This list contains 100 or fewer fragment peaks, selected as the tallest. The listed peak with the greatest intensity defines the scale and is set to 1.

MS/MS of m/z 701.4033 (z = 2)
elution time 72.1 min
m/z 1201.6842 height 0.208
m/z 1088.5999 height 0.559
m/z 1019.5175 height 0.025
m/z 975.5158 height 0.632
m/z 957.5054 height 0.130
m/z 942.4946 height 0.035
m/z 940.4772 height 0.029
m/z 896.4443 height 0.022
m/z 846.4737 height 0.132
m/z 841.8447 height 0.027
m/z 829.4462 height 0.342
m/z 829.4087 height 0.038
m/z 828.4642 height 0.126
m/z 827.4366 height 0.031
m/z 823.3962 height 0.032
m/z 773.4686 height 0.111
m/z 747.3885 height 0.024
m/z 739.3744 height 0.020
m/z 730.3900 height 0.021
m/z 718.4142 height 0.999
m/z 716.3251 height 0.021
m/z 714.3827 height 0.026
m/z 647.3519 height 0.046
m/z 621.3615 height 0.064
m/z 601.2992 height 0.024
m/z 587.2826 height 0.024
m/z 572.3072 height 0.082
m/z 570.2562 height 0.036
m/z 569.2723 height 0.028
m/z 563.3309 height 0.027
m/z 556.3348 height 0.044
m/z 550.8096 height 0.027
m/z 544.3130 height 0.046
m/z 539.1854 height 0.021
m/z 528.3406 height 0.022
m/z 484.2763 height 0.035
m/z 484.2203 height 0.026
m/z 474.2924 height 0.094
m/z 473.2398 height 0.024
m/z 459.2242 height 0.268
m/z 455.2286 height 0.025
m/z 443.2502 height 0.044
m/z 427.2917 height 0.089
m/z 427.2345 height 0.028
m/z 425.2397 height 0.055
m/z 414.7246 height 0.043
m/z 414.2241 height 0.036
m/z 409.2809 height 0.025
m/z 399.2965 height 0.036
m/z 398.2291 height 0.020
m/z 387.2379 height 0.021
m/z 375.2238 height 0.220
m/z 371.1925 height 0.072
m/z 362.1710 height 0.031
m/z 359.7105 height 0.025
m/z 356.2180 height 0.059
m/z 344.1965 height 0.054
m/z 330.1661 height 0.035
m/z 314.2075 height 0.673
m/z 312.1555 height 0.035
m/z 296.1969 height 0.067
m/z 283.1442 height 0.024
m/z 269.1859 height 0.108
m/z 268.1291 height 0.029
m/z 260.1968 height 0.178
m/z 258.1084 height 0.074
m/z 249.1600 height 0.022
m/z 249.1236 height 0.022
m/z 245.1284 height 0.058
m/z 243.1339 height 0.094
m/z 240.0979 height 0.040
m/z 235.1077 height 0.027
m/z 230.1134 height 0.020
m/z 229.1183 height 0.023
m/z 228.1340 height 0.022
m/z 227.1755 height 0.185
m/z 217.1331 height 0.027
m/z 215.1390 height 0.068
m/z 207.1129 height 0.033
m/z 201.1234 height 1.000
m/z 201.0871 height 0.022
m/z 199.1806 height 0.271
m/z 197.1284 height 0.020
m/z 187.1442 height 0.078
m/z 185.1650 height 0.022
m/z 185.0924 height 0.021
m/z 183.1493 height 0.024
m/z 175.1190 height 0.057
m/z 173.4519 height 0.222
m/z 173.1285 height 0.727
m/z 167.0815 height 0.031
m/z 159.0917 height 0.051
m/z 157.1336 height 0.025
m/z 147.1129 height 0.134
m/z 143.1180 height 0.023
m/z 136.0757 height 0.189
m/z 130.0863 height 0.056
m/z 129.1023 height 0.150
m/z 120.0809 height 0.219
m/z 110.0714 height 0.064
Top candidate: SLLLEQPFVDLK
Assignment confidence: almost certain, 99%
Modifications: none | Chemical formula: C66H108N14O19 | Theoretical neutral mass: 1400.7915 Da | Precursor mass error: +0.4 ppm | Matched intensity: 79% | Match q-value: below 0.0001 | Measured neutral mass: 1400.792 Da
Interpreted peaks: 147.1129 -> y1, 260.1968 -> y2, 375.2238 -> y3, 474.2924 -> y4, 621.3615 -> y5, 718.4142 -> y6, 359.7105 -> y6^2, 846.4737 -> y7, 975.5158 -> y8, 1088.5999 -> y9, 1201.6842 -> y10, 201.1234 -> b2, 314.2075 -> b3, 427.2917 -> b4, 556.3348 -> b5, 129.1023 -> y1-H2O, 130.0863 -> y1-NH3, 828.4642 -> y7-H2O, 829.4462 -> y7-NH3, 957.5054 -> y8-H2O, 296.1969 -> b3-H2O, 409.2809 -> b4-H2O, 173.1285 -> a2, 399.2965 -> a4, 528.3406 -> a5, 199.1806 -> internal LL-CO, 215.1390 -> internal LE-CO, 217.1331 -> internal PF-CO, 227.1755 -> internal LL, 229.1183 -> internal DL, 230.1134 -> internal EQ-CO, 240.0979 -> internal EQ-H2O, 243.1339 -> internal LE, 245.1284 -> internal PF, 258.1084 -> internal EQ, 344.1965 -> internal PFV, 356.2180 -> internal LLE, 362.1710 -> internal FVD, 371.1925 -> internal LEQ, 459.2242 -> internal PFVD, 484.2763 -> internal LLEQ, 572.3072 -> internal PFVDL, 120.0809 -> Imm-F

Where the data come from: The study covers Sulfurospirillum multivorans and Sulfurospirillum cavolei NBRC 109482. Experimental condition: material: cells; extract: crude extract, short SDS gel cleanup. The peptides result from digestion with trypsin. Precursors were fragmented using HCD; instrument: Orbitrap Fusion.